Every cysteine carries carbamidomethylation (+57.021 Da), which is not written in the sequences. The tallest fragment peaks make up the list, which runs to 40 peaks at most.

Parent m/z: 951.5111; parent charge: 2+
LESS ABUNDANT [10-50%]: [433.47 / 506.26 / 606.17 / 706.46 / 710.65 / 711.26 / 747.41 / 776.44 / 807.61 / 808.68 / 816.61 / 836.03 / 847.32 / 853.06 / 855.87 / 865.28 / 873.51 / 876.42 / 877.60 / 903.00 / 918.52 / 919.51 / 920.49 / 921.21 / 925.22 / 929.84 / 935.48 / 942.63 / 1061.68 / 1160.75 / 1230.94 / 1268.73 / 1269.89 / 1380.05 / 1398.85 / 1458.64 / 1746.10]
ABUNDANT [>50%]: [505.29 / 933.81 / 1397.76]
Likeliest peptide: none found

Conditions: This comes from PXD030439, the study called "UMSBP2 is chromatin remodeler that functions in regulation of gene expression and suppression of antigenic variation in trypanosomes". The origin of the sample is Trypanosoma brucei. Digestion protease: trypsin. Measured on LTQ Orbitrap (CID). Fragments were measured at unit resolution, so match them within 0.5 m/z.